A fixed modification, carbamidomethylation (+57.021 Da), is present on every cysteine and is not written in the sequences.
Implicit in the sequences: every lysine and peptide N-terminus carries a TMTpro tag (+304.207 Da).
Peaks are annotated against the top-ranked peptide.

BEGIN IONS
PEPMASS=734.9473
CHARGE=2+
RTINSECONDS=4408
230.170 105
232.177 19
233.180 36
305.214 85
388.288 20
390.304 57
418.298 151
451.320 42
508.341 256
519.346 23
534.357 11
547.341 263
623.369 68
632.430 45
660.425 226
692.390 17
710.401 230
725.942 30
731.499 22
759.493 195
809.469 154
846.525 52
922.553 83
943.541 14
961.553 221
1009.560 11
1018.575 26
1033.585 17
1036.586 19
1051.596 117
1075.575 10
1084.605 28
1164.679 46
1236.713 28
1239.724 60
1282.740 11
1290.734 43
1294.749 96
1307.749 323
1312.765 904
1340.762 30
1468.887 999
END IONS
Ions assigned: y1 (451.320), y2 (508.341), y3 (623.369), y4 (710.401), y5 (809.469), y6 (922.553), y7 (1051.596), b1 (418.298), b2 (547.341), b3 (660.425), b4 (759.493), b5 (846.525), b6 (961.553), b7 (1018.575), y4-H2O (692.390), y7-H2O (1033.585), b6-H2O (943.541), a1 (390.304), a2 (519.346), a3 (632.430), a4 (731.499), prec-H2O++ (725.942), prec (1468.887), whole tag (305.214)
Peptide call: LEIVSDGK
Probability correct: 99%
PTMs: only the fixed ones
Elemental formula: C53[13C]14H115N11[15N]4O20
Intensity explained: 65%
Cleavages seen: 7 of 7
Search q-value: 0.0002
Protein match: Glutamate receptor 1 (Gria1, P19490)
Taxon: Rattus norvegicus
Neutral mass: 1467.880 Da
Residues the ladder does not order: none

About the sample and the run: The sample analysed here came from Rattus norvegicus. Enzymatic digestion was performed using trypsin. Measurements were performed with Q Exactive HF as the instrument.